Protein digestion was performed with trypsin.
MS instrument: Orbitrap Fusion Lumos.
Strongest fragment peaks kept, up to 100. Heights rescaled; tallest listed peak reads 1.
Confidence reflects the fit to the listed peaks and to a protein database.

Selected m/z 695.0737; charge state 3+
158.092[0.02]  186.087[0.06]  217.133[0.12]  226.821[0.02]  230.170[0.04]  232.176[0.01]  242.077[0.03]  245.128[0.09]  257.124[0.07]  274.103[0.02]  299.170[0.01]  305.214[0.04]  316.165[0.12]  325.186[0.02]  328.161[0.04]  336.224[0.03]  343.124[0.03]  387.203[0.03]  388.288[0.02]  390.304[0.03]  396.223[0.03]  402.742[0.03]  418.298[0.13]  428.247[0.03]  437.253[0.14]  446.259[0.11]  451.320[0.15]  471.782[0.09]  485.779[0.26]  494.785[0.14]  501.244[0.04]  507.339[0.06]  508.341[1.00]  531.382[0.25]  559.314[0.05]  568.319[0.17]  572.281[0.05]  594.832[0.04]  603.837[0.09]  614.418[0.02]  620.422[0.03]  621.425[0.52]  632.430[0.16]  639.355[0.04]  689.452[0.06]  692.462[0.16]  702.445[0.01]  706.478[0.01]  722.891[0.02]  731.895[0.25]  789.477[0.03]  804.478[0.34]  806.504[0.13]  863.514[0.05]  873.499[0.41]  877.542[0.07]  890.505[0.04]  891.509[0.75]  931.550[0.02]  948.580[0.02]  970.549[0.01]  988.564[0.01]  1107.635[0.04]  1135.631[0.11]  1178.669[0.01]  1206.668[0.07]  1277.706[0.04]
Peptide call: [TMTpro]-LLTGDSPFAANALGK[TMTpro] 0.99
Mods: a TMTpro tag on the N-terminus and a TMTpro tag on K15
Formula: C82[13C]14H157N19[15N]4O27
Error: +1.1 ppm
Cleavages seen: 14 of 14
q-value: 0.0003
Observed mass: 2082.199 Da
What each peak is: 451.320 [y1], 508.341 [y2], 621.425 [y3], 692.462 [y4], 806.504 [y5], 877.542 [y6], 948.580 [y7], 418.298 [b1], 531.382 [b2], 632.430 [b3], 689.452 [b4], 804.478 [b5], 891.509 [b6], 988.564 [b7], 1135.631 [b8], 1206.668 [b9], 1277.706 [b10], 789.477 [y5-NH3], 931.550 [y7-NH3], 614.418 [b3-H2O], 873.499 [b6-H2O], 970.549 [b7-H2O], 390.304 [a1], 863.514 [a6], 1107.635 [a8], 1178.669 [a9], 158.092 [int(AN-CO)], 186.087 [int(AN)], 217.133 [int(PF-CO)], 245.128 [int(PF)], 257.124 [int(AAN)], 274.103 [int(TGD)], 299.170 [int(NAL)], 316.165 [int(PFA)], 328.161 [int(AANA)], 387.203 [int(PFAA)], 501.244 [int(PFAAN)], 572.281 [int(PFAANA)], 305.214 [intact tag]